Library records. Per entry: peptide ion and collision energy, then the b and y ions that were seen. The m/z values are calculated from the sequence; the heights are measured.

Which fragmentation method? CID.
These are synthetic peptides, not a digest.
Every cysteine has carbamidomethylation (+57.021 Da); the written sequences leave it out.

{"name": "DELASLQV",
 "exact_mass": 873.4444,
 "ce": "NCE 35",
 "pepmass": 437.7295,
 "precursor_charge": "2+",
 "data": [[245.077, 70, "b2"], [246.145, 100, "y2"], [358.161, 40, "b3"], [359.229, 140, "y3"], [429.198, 999, "b4"], [446.261, 30, "y4"], [516.230, 50, "b5"], [517.298, 50, "y5"], [629.314, 180, "b6"], [630.382, 170, "y6"], [757.373, 40, "b7"]]}

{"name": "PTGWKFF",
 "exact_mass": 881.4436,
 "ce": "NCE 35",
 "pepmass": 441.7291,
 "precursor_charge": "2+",
 "data": [[166.086, 310, "y1"], [199.108, 320, "b2"], [256.129, 40, "b3"], [285.655, 20, "b5^2+"], [313.155, 410, "y2"], [314.168, 80, "y4^2+"], [342.679, 50, "y5^2+"], [359.190, 410, "b6^2+"], [393.203, 70, "y6^2+"], [570.303, 330, "b5"], [627.329, 60, "y4"], [684.350, 999, "y5"], [717.372, 240, "b6"], [785.398, 450, "y6"]]}

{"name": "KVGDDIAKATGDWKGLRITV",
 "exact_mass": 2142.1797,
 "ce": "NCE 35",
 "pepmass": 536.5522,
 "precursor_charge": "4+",
 "data": [[393.763, 30, "y7^2+"], [400.219, 20, "b4"], [482.281, 30, "y13^3+"], [486.803, 999, "y8^2+"], [500.277, 20, "b10^2+"], [505.960, 20, "y14^3+"], [515.246, 50, "b5"], [544.317, 110, "y9^2+"], [572.827, 10, "y10^2+"], [581.997, 20, "y16^3+"], [586.301, 749, "b12^2+"], [601.403, 20, "y5"], [623.351, 30, "y11^2+"], [628.330, 30, "b6"], [639.346, 150, "y18^3+"], [658.425, 300, "y6"], [672.369, 500, "y19^3+"], [676.041, 20, "b19^3+"], [679.341, 50, "b13^2+"], [699.367, 40, "b7"], [722.917, 50, "y13^2+"], [743.388, 10, "b14^2+"], [758.436, 30, "y14^2+"], [786.520, 10, "y7"], [827.462, 10, "b8"]]}

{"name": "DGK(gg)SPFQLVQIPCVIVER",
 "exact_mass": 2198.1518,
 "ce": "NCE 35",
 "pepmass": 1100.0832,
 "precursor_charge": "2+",
 "data": [[403.230, 20, "y3"], [415.194, 20, "b3"], [502.226, 60, "b4"], [516.314, 40, "y4"], [615.382, 20, "y5"], [746.347, 20, "b6"], [775.413, 20, "y6"], [849.474, 20, "y14^2+"], [872.466, 999, "y7"], [874.405, 90, "b7"], [892.990, 30, "y15^2+"], [985.550, 180, "y8"], [987.489, 90, "b8"], [1014.059, 20, "y16^2+"], [1042.570, 70, "y17^2+"], [1086.558, 80, "b9"], [1113.609, 190, "y9"], [1212.677, 160, "y10"], [1214.616, 90, "b10"], [1325.761, 80, "y11"], [1327.700, 410, "b11"], [1453.820, 30, "y12"], [1683.852, 20, "b14"], [1697.941, 100, "y14"], [1784.973, 40, "y15"], [1796.936, 20, "b15"]]}

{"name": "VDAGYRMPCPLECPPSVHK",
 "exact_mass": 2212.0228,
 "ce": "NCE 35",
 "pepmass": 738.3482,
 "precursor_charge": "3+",
 "data": [[215.103, 50, "b2"], [235.640, 10, "y4^2+"], [284.172, 100, "y2"], [286.140, 30, "b3"], [331.666, 20, "b6^2+"], [332.692, 100, "y6^2+"], [343.161, 40, "b4"], [397.187, 40, "b7^2+"], [412.708, 90, "y7^2+"], [445.713, 10, "b8^2+"], [470.272, 130, "y4"], [477.229, 80, "y8^2+"], [506.225, 30, "b5"], [525.728, 170, "b9^2+"], [533.771, 10, "y9^2+"], [567.325, 210, "y5"], [574.255, 260, "b10^2+"], [582.298, 490, "y10^2+"], [630.797, 390, "b11^2+"], [662.326, 160, "b6"], [664.378, 999, "y6"], [695.318, 559, "b12^2+"], [710.839, 340, "y12^2+"], [775.333, 470, "b13^2+"], [776.359, 160, "y13^2+"], [793.366, 220, "b7"], [824.408, 699, "y7"], [854.410, 200, "y14^2+"], [872.386, 40, "b15^2+"], [890.419, 60, "b8"], [915.902, 60, "b16^2+"], [935.942, 210, "y15^2+"], [953.451, 549, "y8"], [964.452, 390, "y16^2+"], [965.436, 270, "b17^2+"], [999.971, 979, "y17^2+"], [1033.966, 210, "b18^2+"], [1050.450, 539, "b9"], [1057.484, 290, "y18^2+"], [1066.535, 110, "y9"], [1147.502, 10, "b10"], [1163.588, 260, "y10"], [1260.586, 110, "b11"], [1323.618, 20, "y11"], [1389.629, 100, "b12"], [1549.660, 30, "b13"]]}

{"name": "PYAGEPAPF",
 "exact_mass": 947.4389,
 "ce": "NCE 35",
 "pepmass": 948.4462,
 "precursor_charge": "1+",
 "data": [[332.160, 80, "b3"], [334.176, 20, "y3"], [389.182, 40, "b4"], [431.229, 390, "y4"], [518.225, 669, "b5"], [615.277, 80, "b6"], [617.293, 40, "y6"], [686.314, 999, "b7"], [688.330, 120, "y7"], [783.367, 180, "b8"], [851.393, 30, "y8"]]}

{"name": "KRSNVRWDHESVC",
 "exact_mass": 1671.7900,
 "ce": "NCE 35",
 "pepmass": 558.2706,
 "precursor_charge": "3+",
 "data": [[179.048, 259, "y1"], [278.117, 94, "y2"], [365.149, 24, "y3"], [371.228, 24, "b6^2+"], [466.682, 494, "y7^2+"], [486.278, 12, "b4"], [494.192, 24, "y4"], [521.781, 212, "b8^2+"], [544.733, 24, "y8^2+"], [585.347, 24, "b5"], [590.310, 176, "b9^2+"], [631.250, 47, "y5"], [654.831, 247, "b10^2+"], [694.804, 24, "y11^2+"], [698.347, 306, "b11^2+"], [747.882, 999, "b12^2+"], [772.855, 24, "y12^2+"], [1042.554, 47, "b8"]]}

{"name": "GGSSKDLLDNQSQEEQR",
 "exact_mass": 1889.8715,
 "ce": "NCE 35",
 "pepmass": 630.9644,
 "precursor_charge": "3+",
 "data": [[202.082, 10, "b3"], [209.108, 10, "b5^2+"], [216.614, 20, "y3^2+"], [289.114, 20, "b4"], [303.178, 160, "y2"], [323.164, 10, "b7^2+"], [345.164, 50, "y5^2+"], [379.706, 40, "b8^2+"], [388.680, 140, "y6^2+"], [417.209, 30, "b5"], [432.220, 240, "y3"], [437.219, 110, "b9^2+"], [452.710, 110, "y7^2+"], [494.241, 250, "b10^2+"], [509.731, 150, "y8^2+"], [532.236, 120, "b6"], [558.270, 999, "b11^2+"], [561.263, 440, "y4"], [567.245, 220, "y9^2+"], [601.786, 320, "b12^2+"], [623.787, 50, "y10^2+"], [645.320, 140, "b7"], [665.815, 150, "b13^2+"], [680.329, 10, "y11^2+"], [689.321, 589, "y5"], [730.337, 260, "b14^2+"], [737.842, 50, "y12^2+"], [758.404, 410, "b8"], [776.353, 609, "y6"], [794.858, 190, "b15^2+"], [801.890, 40, "y13^2+"], [845.406, 30, "y14^2+"], [858.887, 230, "b16^2+"], [873.431, 250, "b9"], [888.922, 20, "y15^2+"], [904.412, 70, "y7"], [987.474, 80, "b10"], [1018.455, 30, "y8"], [1115.533, 70, "b11"], [1133.482, 20, "y9"], [1202.565, 10, "b12"]]}

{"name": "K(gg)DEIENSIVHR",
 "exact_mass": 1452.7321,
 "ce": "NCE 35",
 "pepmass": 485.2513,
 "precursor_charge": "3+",
 "data": [[156.593, 20, "y2^2+"], [175.119, 70, "y1"], [206.127, 40, "y3^2+"], [244.111, 50, "b3^2+"], [262.669, 50, "y4^2+"], [306.185, 60, "y5^2+"], [312.178, 160, "y2"], [358.172, 70, "b2"], [363.206, 220, "y6^2+"], [365.174, 20, "b5^2+"], [411.246, 999, "y3"], [422.196, 40, "b6^2+"], [427.728, 80, "y7^2+"], [522.254, 40, "b8^2+"], [524.330, 240, "y4"], [548.791, 130, "y9^2+"], [571.788, 20, "b9^2+"], [600.299, 90, "b4"], [606.304, 320, "y10^2+"], [611.362, 160, "y5"], [640.318, 70, "b10^2+"], [725.405, 80, "y6"], [729.341, 150, "b5"], [843.384, 70, "b6"], [854.448, 10, "y7"], [930.416, 140, "b7"], [1043.500, 30, "b8"]]}

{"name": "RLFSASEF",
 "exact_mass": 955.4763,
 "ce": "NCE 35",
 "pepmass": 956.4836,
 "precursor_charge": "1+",
 "data": [[417.261, 40, "b3"], [504.293, 30, "b4"], [540.230, 60, "y5"], [575.330, 40, "b5"], [662.362, 130, "b6"], [687.298, 10, "y6"], [791.405, 999, "b7"], [800.383, 10, "y7"]]}

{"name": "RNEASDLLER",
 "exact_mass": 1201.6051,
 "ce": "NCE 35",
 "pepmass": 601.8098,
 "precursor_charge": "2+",
 "data": [[175.119, 100, "y1"], [271.151, 40, "b2"], [304.162, 20, "y2"], [323.182, 30, "y5^2+"], [366.698, 10, "y6^2+"], [393.691, 10, "b7^2+"], [400.194, 150, "b3"], [402.217, 20, "y7^2+"], [417.246, 30, "y3"], [471.231, 220, "b4"], [514.754, 20, "b9^2+"], [523.759, 30, "y9^2+"], [530.330, 999, "y4"], [558.263, 90, "b5"], [645.357, 30, "y5"], [673.290, 859, "b6"], [732.389, 50, "y6"], [786.374, 140, "b7"], [803.426, 160, "y7"], [899.458, 130, "b8"], [932.468, 40, "y8"], [1028.501, 240, "b9"], [1046.511, 120, "y9"]]}

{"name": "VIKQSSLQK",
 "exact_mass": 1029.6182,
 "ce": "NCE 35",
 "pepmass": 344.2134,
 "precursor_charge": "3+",
 "data": [[147.113, 20, "y1"], [213.160, 110, "b2"], [235.160, 10, "b4^2+"], [275.171, 20, "y2"], [278.676, 20, "b5^2+"], [281.663, 20, "y5^2+"], [322.192, 40, "b6^2+"], [388.255, 110, "y3"], [409.740, 999, "y7^2+"], [442.764, 30, "b8^2+"], [466.282, 649, "y8^2+"], [469.313, 20, "b4"], [475.287, 40, "y4"], [562.320, 20, "y5"], [690.378, 40, "y6"]]}

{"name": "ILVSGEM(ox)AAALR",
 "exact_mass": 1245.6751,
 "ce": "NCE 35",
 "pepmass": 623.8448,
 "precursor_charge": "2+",
 "data": [[227.175, 270, "b2"], [288.203, 100, "y2"], [326.244, 130, "b3"], [359.240, 240, "y3"], [413.276, 60, "b4"], [417.711, 20, "y8^2+"], [430.277, 110, "y4"], [461.227, 90, "y9^2+"], [470.297, 30, "b5"], [510.761, 999, "y10^2+"], [567.303, 150, "y11^2+"], [599.340, 30, "b6"], [648.350, 100, "y6"], [746.375, 30, "b7"], [777.392, 100, "y7"], [817.412, 60, "b8"], [834.414, 360, "y8"], [888.450, 160, "b9"], [921.446, 829, "y9"], [959.487, 100, "b10"], [1020.514, 519, "y10"], [1072.571, 110, "b11"], [1133.598, 10, "y11"]]}